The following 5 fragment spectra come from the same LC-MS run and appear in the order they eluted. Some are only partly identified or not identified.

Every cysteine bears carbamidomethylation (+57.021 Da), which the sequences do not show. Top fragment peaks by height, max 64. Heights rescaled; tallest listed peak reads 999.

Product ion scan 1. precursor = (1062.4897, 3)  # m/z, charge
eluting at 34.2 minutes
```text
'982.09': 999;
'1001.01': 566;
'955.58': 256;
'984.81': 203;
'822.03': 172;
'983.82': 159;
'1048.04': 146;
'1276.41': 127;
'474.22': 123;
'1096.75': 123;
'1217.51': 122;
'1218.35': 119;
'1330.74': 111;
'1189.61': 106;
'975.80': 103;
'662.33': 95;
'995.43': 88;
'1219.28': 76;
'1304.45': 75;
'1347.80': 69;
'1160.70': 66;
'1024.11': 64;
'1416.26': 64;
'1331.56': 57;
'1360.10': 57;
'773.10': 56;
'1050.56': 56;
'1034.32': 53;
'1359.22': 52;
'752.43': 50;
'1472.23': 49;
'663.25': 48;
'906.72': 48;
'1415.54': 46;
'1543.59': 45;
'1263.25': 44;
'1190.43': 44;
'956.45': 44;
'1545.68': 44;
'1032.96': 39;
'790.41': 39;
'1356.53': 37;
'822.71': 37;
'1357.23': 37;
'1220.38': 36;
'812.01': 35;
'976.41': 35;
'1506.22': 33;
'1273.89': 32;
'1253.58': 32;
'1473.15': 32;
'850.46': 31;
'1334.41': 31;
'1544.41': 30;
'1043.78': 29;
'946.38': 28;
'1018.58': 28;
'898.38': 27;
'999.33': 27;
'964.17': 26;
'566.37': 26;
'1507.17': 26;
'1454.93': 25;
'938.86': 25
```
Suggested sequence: GGAGP(+15.99)P(+15.99)GPEGGKGPAGPP(+15.99)GPP(+15.99)GASGSP(+15.99)GLQGMP(+15.99)GER
Assignment confidence: 75%
Also possible: anything else, probability 25%
Peak annotations: 474.22 -> y4, 662.33 -> y6, 663.25 -> y6 iso1, 752.43 -> b9, 790.41 -> y7, 822.03 -> y17²⁺, 850.46 -> y18²⁺, 955.58 -> y20²⁺, 982.09 -> y32³⁺, 983.82 -> y21²⁺, 984.81 -> b24²⁺, 1001.01 -> y33³⁺, 1048.04 -> b26-H2O²⁺, 1096.75 -> y24²⁺, 1217.51 -> y12, 1276.41 -> b16, 1304.45 -> y13, 1330.74 -> y29²⁺, 1359.22 -> y30²⁺, 1472.23 -> y32²⁺, 1506.22 -> b35²⁺, 1543.59 -> b19, 1544.41 -> b19 iso1, 1545.68 -> y16

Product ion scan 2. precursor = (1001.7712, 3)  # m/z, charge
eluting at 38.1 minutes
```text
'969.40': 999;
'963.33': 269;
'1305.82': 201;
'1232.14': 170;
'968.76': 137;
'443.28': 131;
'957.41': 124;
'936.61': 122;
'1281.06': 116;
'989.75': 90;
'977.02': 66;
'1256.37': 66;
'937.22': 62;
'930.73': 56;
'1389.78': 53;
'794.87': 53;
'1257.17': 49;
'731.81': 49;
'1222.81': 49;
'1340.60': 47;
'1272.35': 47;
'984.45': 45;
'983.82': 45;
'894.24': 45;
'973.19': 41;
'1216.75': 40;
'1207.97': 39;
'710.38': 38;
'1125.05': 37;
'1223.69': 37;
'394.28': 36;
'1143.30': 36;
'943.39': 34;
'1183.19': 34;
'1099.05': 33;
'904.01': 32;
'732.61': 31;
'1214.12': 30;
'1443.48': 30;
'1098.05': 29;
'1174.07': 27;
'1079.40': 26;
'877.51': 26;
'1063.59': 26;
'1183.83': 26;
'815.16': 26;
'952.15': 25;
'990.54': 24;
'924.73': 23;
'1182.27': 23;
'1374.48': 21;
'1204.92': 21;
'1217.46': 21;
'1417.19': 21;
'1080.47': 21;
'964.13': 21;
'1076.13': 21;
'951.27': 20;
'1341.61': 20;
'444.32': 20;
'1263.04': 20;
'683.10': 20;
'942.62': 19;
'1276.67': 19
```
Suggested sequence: KPPAPPS(+79.97)PVQS(+79.97)QS(+79.97)PSTNWS(+79.97)PAVPAKK
Assignment confidence: 85%
Also possible: anything else, probability 15%
Calculated monoisotopic mass: 3002.2783 Da
Explained intensity: 50%
Order not fixed by the main ion series: K1-A4, P5-S7, P8-Q10, S11-Q12, P14-N17, P20-V22, P23-K26
Peak annotations: 394.28 -> b4, 443.28 -> y4, 444.32 -> y4 iso1, 710.38 -> y7, 731.81 -> y13²⁺, 877.51 -> y8, 963.33 -> y16²⁺, 969.40 -> p-H3PO4³⁺, 1063.59 -> y9, 1076.13 -> y19-H3PO4²⁺, 1125.05 -> y19²⁺, 1207.97 -> y21-H3PO4²⁺, 1276.67 -> b12-H3PO4, 1281.06 -> b22²⁺, 1305.82 -> y22²⁺, 1340.60 -> y24-H3PO4²⁺, 1374.48 -> b12

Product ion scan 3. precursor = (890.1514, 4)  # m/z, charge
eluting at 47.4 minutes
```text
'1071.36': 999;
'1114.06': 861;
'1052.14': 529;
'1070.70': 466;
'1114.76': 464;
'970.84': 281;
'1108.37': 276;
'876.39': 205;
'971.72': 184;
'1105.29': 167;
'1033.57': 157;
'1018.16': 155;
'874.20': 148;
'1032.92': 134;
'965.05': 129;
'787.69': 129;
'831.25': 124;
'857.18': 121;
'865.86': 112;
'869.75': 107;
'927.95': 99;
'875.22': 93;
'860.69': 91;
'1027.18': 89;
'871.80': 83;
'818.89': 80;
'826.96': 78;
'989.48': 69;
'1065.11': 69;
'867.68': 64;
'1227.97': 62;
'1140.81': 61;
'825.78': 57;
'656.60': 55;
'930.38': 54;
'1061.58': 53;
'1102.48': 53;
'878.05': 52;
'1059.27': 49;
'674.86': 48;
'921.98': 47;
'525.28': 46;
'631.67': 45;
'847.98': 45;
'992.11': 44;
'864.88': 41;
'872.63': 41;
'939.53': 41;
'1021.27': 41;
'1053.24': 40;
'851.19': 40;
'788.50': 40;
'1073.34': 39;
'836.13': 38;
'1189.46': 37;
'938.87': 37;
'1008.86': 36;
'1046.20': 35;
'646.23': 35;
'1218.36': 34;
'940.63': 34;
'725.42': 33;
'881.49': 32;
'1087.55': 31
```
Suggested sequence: DTEGGWEDIVSSASSGTESSPQSPVTPDGKRS(+79.97)PK picked at isotope +2
Assignment confidence: 80%
Also possible: DTEGGWEDIVSSASSGTESSPQS(+79.97)PVTPDGKRSPK picked at isotope +2, probability 10%; DTEGGWEDIVSSASSGTESSPQSPVT(+79.97)PDGKRSPK picked at isotope +2, probability 10%
Too few site-determining ions to place the modification firmly.
Peak annotations (best match): 646.23 -> b6, 787.69 -> y14²⁺, 818.89 -> y24³⁺, 831.25 -> y15²⁺ or b17-H2O²⁺, 927.95 -> y27³⁺, 970.84 -> y28³⁺, 989.48 -> y18²⁺, 1018.16 -> y19²⁺, 1032.92 -> y29³⁺, 1052.14 -> y30³⁺, 1061.58 -> y20²⁺, 1102.48 -> b10, 1105.29 -> y21²⁺, 1114.06 -> y32³⁺, 1189.46 -> b11

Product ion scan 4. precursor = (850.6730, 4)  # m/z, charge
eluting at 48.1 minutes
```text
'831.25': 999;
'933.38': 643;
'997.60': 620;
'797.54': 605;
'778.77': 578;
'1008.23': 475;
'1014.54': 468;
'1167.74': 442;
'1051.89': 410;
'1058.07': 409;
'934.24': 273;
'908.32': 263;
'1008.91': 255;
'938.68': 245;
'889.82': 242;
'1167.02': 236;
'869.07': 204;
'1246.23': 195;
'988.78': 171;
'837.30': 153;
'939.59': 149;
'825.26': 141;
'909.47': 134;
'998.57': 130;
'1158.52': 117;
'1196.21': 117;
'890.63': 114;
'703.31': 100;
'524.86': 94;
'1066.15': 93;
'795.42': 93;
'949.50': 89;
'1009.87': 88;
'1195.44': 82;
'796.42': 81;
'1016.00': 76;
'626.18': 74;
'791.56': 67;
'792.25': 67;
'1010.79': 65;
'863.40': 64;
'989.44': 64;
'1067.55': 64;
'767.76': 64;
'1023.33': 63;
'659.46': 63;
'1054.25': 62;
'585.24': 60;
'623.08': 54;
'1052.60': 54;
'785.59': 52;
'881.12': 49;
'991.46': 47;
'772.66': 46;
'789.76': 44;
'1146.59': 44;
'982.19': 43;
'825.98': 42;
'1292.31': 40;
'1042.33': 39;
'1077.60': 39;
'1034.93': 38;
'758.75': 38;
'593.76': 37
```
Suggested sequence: VQMPEPLLTGPEIQSPTSTEQSVT(+79.97)PDRKPR picked at isotope +1
Assignment confidence: 65%
Also possible: VQMPEPLLTGPEIQSPTS(+79.97)TEQSVTPDRKPR picked at isotope +1, probability 10%; VQMPEPLLTGPEIQSPTSTEQS(+79.97)VTPDRKPR picked at isotope +1, probability 10%; anything else, probability 15%
Too few site-determining ions to place the modification firmly.
Peak annotations (best match): 524.86 -> y8²⁺, 585.24 -> b5, 703.31 -> y18³⁺ or b13²⁺, 778.77 -> y20³⁺, 795.42 -> b7, 797.54 -> y21³⁺, 831.25 -> y22³⁺, 869.07 -> y23³⁺, 889.82 -> y15²⁺, 908.32 -> b8, 909.47 -> b8 iso1, 933.38 -> y16²⁺, 949.50 -> y7, 991.46 -> b9-H2O, 997.60 -> y17²⁺, 1014.54 -> y27³⁺, 1054.25 -> y18²⁺, 1058.07 -> y28³⁺, 1167.02 -> y20²⁺ or b22-H2O²⁺, 1195.44 -> y21²⁺, 1246.23 -> y22²⁺

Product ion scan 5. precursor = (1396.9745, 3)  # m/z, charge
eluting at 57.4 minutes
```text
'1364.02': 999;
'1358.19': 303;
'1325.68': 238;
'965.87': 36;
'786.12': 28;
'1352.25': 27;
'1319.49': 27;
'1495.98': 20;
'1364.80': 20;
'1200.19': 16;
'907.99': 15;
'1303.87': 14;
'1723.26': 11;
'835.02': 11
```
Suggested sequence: DYRPIPELDVYEAEGLALDDEDVEELTAS(+79.97)QREAAER picked at isotope +2
Assignment confidence: 45%
Also possible: DYRPIPELDVYEAEGLALDDEDVEELT(+79.97)ASQREAAER picked at isotope +2, probability 15%; anything else, probability 40%
Too few site-determining ions to place the modification firmly.
Peak annotations (best match): 786.12 -> y14-H3PO4²⁺, 907.99 -> y16-H3PO4²⁺, 965.87 -> y17-H3PO4²⁺, 1325.68 -> y35-H3PO4³⁺, 1358.19 -> y35³⁺, 1364.02 -> p-H3PO4³⁺, 1495.98 -> y27-H3PO4²⁺

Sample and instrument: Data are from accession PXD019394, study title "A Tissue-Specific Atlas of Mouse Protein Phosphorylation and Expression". The analysed material came from Mus musculus. The sample: run type: fraction series; material: testis; extract: phosphopeptides, SCX-IMAC enrichment; fraction: 10. The peptides result from digestion with trypsin. Recorded with CID fragmentation (instrument: LTQ Orbitrap). Low-resolution MS/MS; allow 0.5 m/z on fragment masses.